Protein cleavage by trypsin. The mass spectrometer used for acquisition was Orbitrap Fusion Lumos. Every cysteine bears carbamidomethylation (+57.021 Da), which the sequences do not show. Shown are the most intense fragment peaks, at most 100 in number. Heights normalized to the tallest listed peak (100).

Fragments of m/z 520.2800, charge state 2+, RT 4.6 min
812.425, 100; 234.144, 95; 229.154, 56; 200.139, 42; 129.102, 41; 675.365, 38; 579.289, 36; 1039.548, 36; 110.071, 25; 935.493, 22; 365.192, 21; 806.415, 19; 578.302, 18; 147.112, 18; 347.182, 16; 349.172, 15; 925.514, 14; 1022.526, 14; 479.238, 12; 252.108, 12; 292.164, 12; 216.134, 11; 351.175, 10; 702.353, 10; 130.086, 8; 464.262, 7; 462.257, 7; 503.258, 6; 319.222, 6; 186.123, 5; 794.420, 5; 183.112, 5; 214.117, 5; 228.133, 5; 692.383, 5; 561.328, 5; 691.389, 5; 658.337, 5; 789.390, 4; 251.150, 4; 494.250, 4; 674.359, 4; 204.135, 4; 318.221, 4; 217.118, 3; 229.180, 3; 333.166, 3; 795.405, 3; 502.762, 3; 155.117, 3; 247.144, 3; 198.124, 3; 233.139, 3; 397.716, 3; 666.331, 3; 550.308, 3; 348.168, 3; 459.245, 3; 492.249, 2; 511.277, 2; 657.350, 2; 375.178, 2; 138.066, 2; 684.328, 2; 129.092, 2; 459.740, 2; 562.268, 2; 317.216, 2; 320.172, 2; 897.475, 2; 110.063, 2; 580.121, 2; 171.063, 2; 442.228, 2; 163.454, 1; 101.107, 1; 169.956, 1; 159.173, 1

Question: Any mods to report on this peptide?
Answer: None to report.

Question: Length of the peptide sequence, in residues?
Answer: It contains 9 residues.

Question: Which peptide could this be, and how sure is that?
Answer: NLHNVLDSK
Posterior probability: 99%

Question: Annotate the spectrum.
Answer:
ion	m/z
Imm-K	101.107
Imm-H	110.071
y(1)-H2O	129.102
y(1)-NH3	130.086
y(1)	147.112
int NV-CO	186.123
a(2)	200.139
int NV	214.117
y(2)-H2O	216.134
y(2)-NH3	217.118
b(2)	228.133
y(2)	234.144
int LH	251.150
int HN	252.108
b(3)-H2O	347.182
b(3)-NH3	348.168
y(3)	349.172
int HNV	351.175
b(3)	365.192
y(7)-H2O++	397.716
int NVLD	442.228
y(4)	462.257
int LHNV	464.262
b(4)	479.238
prec-H2O++	511.277
a(5)	550.308
y(5)	561.328
b(5)	578.302
y(6)-H2O	657.350
y(6)-NH3	658.337
b(6)-NH3	674.359
y(6)	675.365
b(6)	691.389
b(7)-NH3	789.390
y(7)-H2O	794.420
y(7)-NH3	795.405
b(7)	806.415
y(7)	812.425
y(8)	925.514
prec	1039.548

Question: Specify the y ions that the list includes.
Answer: y1, y2, y3, y4, y5, y6, y7 and y8.

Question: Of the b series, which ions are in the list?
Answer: b2, b3, b4, b5, b6 and b7.

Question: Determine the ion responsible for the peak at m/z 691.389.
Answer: Ion: b(6). m/z: 691.389. Corresponds to the first 6 residues (NLHNVL), charge 1+.